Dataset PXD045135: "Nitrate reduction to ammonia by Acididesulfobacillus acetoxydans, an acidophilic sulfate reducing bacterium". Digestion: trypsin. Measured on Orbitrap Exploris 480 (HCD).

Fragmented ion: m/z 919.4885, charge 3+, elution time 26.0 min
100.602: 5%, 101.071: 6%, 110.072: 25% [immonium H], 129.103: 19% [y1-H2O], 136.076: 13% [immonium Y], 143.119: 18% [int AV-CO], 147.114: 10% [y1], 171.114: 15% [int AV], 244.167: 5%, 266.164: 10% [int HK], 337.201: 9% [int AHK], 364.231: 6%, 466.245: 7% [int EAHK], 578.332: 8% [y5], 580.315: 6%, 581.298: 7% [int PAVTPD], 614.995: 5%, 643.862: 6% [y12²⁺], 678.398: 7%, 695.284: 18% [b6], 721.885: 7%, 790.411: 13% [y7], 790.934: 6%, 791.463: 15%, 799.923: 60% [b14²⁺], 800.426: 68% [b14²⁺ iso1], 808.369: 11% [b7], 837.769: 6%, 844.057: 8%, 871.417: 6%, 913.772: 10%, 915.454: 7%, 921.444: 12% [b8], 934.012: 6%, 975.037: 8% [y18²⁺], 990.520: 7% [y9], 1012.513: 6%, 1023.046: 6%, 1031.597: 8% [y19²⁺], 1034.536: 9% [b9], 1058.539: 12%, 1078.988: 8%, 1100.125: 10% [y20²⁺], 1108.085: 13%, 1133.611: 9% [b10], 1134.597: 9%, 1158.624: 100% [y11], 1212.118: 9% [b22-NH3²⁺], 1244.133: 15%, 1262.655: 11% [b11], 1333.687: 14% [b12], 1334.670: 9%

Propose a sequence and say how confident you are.
* SSYGYHIILVEAHKPAVTPDFNAVK - 0.99

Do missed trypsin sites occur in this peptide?
Count: 0.

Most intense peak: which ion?
m/z 1158.624 is due to y11, that is, the last 11 residues (PAVTPDFNAVK), charge 1+.

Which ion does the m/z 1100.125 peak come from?
Peak m/z 1100.125 -> y20²⁺: the last 20 residues (HIILVEAHKPAVTPDFNAVK), charge 2+.

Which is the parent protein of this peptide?
peptidylprolyl isomerase (DEACI_0531, A0A8S0XV02), residues 249 to 273; number of other genes with the same peptide: 1.